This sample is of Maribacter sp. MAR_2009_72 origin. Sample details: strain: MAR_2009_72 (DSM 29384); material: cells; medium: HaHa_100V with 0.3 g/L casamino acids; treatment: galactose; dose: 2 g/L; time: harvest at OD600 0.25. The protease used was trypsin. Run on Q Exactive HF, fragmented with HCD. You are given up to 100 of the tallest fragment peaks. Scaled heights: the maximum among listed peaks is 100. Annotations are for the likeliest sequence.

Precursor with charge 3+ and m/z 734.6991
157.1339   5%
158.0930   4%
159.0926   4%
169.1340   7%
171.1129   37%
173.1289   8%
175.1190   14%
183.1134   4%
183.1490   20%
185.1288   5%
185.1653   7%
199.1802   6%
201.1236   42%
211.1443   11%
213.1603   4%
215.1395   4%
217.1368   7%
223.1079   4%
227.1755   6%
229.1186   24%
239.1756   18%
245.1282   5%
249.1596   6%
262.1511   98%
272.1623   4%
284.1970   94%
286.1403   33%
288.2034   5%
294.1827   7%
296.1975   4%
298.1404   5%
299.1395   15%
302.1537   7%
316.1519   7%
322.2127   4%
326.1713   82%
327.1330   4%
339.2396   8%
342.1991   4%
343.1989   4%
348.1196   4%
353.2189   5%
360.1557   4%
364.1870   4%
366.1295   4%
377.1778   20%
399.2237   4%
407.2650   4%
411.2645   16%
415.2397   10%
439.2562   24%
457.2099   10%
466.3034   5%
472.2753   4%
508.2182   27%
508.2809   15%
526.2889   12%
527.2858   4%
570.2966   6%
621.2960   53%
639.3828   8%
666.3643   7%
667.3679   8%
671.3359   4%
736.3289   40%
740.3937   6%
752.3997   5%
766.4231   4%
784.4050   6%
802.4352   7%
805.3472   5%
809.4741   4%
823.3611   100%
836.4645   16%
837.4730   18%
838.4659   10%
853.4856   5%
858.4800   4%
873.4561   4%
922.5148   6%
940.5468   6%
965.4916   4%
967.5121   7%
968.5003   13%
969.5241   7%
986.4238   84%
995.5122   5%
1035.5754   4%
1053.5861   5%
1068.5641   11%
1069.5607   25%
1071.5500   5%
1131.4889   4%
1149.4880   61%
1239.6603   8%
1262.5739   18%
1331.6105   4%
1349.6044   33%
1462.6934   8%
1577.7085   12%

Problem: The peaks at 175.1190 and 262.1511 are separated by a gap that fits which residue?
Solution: Gap of 87.0321 observed, consistent with residue mass 87.0320 for serine (S).

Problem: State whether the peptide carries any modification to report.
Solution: The answer is no.

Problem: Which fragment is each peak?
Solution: 175.1190 (y1) | 262.1511 (y2) | 377.1778 (y3) | 508.2182 (y4) | 736.3289 (y6) | 823.3611 (y7) | 986.4238 (y8) | 1149.4880 (y9) | 1262.5739 (y10) | 1349.6044 (y11) | 1462.6934 (y12) | 1577.7085 (y13) | 171.1129 (b2) | 284.1970 (b3) | 415.2397 (b4) | 740.3937 (b7) | 853.4856 (b8) | 158.0930 (y1-NH3) | 360.1557 (y3-NH3) | 805.3472 (y7-H2O) | 922.5148 (b9-H2O) | 173.1289 (int(IS-CO)) | 183.1134 (int(IS-H2O)) | 183.1490 (int(PL-CO)) | 199.1802 (int(LL-CO)) | 201.1236 (int(IS)) | 211.1443 (int(PL)) | 227.1755 (int(LL)) | 298.1404 (int(DIS-H2O)) | 299.1395 (int(YY-CO)) | 316.1519 (int(DIS)) | 326.1713 (int(PLD)) | 327.1330 (int(YY)) | 348.1196 (int(YSD-H2O)) | 364.1870 (int(SLY)) | 366.1295 (int(YSD)) | 439.2562 (int(PLDI)) | 457.2099 (int(MPLD)) | 526.2889 (int(PLDIS))

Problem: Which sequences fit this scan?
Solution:
1) GLLMPLDISLYYSDLMDSR (confidence 99%)
Likely also present: DLGLTMGIMQLFK (2+, m/z 733.89): 229.1186 (b2) | 286.1403 (b3) | 294.1827 (y2) | 399.2237 (b4) | 407.2650 (y3) | 666.3643 (y5) | 836.4645 (y7) | 967.5121 (y8) | 1068.5641 (y9)